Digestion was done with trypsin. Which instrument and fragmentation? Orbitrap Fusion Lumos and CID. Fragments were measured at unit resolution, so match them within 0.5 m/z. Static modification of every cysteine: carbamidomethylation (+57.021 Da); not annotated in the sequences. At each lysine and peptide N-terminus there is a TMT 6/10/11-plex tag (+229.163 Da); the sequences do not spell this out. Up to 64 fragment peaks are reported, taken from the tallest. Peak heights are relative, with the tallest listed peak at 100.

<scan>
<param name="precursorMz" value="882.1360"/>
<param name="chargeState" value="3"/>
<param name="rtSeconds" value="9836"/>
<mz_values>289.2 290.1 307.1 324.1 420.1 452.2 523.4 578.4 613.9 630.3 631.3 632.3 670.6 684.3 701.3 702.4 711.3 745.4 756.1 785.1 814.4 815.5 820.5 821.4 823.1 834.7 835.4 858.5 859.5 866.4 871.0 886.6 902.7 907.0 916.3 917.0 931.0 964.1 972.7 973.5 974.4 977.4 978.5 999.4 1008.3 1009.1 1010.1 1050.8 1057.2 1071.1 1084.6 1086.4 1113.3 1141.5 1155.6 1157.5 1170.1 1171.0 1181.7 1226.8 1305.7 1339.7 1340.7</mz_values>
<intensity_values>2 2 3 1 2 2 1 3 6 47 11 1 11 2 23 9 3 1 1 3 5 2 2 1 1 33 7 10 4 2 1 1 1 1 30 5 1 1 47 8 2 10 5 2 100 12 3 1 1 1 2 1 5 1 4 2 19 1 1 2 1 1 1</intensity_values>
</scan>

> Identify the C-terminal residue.
Cysteine, symbol C.

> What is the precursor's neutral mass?
2643.386 Da; that is (m/z − 1.00728) times 3.

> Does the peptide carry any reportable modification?
No, none.

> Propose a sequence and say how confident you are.
ICELLPEAAINDVYLAPLLQC (prob. 0.99)

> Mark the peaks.
b16(2+) = 1008.3, y5 = 630.3, b15(2+) = 972.7, b13(2+) = 834.7, b14(2+) = 916.3, y6 = 701.3, b19(2+) = 1170.1, y5 iso1 = 631.3, b10(2+) = 670.6, b5 = 858.5, y8 = 977.4, y6 iso1 = 702.4, b9(2+) = 613.9, y7 = 814.4, y8 iso1 = 978.5, b18(2+) = 1113.3, b5 iso1 = 859.5, b8 = 1155.6, b12(2+) = 785.1, y2 = 307.1, b8(2+) = 578.4, y6-NH3 = 684.3, y7 iso1 = 815.5, y11 = 1305.7, b10 = 1339.7

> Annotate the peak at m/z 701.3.
m/z 701.3 is identified as y6, representing the last 6 residues (APLLQC), charge 1+.

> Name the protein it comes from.
Importin subunit beta-1 (KPNB1, Q14974), residues 435 to 455.

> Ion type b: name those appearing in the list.
b5, b8, b9, b10, b12, b13, b14, b15, b16, b18 and b19.